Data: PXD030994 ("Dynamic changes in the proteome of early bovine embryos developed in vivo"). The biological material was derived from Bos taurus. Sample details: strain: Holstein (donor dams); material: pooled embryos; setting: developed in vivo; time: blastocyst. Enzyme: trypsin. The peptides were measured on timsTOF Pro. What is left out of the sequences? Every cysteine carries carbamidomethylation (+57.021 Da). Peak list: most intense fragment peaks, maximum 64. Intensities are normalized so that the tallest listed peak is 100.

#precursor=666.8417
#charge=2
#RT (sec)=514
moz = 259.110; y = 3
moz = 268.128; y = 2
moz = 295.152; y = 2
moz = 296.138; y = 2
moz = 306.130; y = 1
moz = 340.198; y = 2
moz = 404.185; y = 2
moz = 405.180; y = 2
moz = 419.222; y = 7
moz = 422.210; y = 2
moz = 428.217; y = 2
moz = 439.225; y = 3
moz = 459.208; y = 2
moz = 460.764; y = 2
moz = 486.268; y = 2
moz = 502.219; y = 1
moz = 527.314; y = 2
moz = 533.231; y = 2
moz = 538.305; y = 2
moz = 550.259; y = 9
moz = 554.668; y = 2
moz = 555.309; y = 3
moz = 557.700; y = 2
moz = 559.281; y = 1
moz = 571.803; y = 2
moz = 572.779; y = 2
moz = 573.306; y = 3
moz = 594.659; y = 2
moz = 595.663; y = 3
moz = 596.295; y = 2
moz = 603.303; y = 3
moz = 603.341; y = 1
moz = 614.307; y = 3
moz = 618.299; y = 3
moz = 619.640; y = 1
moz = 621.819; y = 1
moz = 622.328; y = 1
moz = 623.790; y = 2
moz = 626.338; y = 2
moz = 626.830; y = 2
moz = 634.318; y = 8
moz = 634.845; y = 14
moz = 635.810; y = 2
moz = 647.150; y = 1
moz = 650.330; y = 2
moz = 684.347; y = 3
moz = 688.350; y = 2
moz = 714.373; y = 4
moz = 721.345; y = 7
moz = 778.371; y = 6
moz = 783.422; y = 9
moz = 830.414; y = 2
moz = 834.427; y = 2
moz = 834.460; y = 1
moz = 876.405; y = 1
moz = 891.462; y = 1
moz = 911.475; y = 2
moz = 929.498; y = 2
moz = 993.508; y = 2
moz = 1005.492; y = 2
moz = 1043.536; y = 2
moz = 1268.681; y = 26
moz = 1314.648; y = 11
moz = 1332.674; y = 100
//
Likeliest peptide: KPDTIEVQQM[Oxidation]K
How sure: probable
Also possible: none
PTMs: oxidation on M10
Intensity explained: 53%
Backbone bonds with an ion: 5 of 10
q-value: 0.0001
Residues the ladder does not order: K1-T4, Q9-K11
Fragment matches: 405.18 y(3)-NH3 | 422.21 y(3) | 527.31 a(5) | 533.23 y(4)-NH3 | 550.26 y(4) | 555.31 b(5) | 634.85 parent-CH4SO(2+) | 684.35 b(6) | 714.37 y(6)-CH4SO | 778.37 y(6) | 783.42 b(7) | 891.46 y(7) | 911.48 b(8) | 1043.54 y(9)-CH4SO | 1332.67 parent
Probably mixed in: ATAEQISSQTGNK, 2+, precursor 667.83. Ions: 419.22 y(4) | 614.31 b(6) | 721.35 y(7) | 834.43 y(8)